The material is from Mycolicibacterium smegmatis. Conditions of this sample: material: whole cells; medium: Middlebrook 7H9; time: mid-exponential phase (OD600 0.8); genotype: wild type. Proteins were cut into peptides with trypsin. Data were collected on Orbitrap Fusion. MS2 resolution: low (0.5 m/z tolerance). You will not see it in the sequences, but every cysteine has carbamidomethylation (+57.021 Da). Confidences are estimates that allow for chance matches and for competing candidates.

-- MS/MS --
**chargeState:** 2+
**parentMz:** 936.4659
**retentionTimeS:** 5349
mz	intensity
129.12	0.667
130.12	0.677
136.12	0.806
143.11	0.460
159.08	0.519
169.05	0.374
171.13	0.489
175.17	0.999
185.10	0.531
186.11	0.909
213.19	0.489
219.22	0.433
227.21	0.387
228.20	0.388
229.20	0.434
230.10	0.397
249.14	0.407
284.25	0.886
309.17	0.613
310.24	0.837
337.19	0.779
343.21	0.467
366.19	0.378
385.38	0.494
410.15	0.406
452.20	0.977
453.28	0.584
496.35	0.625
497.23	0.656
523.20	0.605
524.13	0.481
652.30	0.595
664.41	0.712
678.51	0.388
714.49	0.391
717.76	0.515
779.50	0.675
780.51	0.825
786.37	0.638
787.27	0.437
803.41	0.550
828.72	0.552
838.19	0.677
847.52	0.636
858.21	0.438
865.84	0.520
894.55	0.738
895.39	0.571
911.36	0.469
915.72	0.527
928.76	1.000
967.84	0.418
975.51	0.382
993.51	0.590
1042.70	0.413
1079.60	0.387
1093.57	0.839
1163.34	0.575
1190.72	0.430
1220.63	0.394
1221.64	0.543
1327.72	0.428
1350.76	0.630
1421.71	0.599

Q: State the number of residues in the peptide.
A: The peptide is 18 residues long.

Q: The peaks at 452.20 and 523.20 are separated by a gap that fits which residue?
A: The spacing of 71.00 matches alanine (A), whose residue mass is 71.04.

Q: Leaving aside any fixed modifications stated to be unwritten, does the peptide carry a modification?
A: No, nothing to report.

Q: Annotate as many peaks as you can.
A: b2 143.11, y1 175.17, b4 337.19, b5 452.20, y4 496.35, b6 523.20, b7 652.30, y7 779.50, b8 780.51, y8 894.55, y9 993.51, b11 1093.57, y11 1220.63

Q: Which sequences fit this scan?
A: AAGHDAEQVVDALVSFSR (99%)

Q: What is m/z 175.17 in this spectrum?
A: The ion observed at m/z 175.17 is y1. It represents the last residue (R), charge 1+.